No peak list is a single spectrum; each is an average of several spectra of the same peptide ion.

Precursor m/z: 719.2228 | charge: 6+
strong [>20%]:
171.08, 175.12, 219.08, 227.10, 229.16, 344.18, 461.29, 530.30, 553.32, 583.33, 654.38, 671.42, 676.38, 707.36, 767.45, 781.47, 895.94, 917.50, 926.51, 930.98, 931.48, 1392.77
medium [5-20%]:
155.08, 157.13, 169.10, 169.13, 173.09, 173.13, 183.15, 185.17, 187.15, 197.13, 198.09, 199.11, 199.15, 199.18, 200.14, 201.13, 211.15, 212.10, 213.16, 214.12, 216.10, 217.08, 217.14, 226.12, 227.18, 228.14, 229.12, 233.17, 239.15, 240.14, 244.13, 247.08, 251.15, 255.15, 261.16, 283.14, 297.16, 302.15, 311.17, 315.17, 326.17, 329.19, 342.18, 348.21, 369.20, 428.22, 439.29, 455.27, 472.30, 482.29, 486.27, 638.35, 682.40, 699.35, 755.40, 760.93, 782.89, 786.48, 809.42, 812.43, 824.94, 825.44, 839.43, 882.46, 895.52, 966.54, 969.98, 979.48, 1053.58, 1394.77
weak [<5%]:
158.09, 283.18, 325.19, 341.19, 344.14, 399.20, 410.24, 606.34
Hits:
#1 GNKQEAALGAGAAHSEALNFIVNTILAQKPELSAQLTAIGHR - good
Calculated mass: 4309.2931 Da | Matched intensity: 21% | Bond coverage: 17 of 41
Fragment matches: 158.09 -> y1-NH3+ | 175.12 -> y1+ | 283.14 -> b3-NH3+ | 369.20 -> y3+ | 428.22 -> b4+ | 482.29 -> y4+ | 553.32 -> y5+ | 654.38 -> y6+ | 699.35 -> b7+ | 755.40 -> b23+++ | 760.93 -> y14++ | 767.45 -> y7+ | 812.43 -> b8+ | 824.94 -> y15++ | 825.44 -> y15++ isotope | 895.52 -> y8+ | 895.94 -> b19++ | 966.54 -> y9+ | 979.48 -> b11-H2O+ | 1053.58 -> y10+ | 1392.77 -> y13+

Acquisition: Species sampled: Escherichia coli. Fragmentation mode: HCD.